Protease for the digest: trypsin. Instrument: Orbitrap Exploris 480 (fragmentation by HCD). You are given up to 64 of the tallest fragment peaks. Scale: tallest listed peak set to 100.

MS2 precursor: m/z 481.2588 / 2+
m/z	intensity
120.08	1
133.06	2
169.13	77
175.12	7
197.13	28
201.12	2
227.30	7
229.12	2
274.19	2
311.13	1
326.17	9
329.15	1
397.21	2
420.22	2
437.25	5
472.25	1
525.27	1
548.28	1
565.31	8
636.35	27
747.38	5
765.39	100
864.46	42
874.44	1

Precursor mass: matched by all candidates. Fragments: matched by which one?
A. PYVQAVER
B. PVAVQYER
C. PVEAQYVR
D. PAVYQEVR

Which one? C, PVEAQYVR. Counting the matched b and y ions gives 2 for A, 4 for B, 11 for C and 4 for D.

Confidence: 0.99
Fragment annotation: 175.12 [y1] | 274.19 [y2] | 437.25 [y3] | 565.31 [y4] | 636.35 [y5] | 765.39 [y6] | 864.46 [y7] | 197.13 [b2] | 326.17 [b3] | 397.21 [b4] | 525.27 [b5] | 420.22 [y3-NH3] | 548.28 [y4-NH3] | 747.38 [y6-H2O] | 169.13 [a2] | 472.25 [parent-H2O^2] | 201.12 [int VE-CO] | 229.12 [int VE] | 311.13 [int EAQ-H2O] | 329.15 [int EAQ]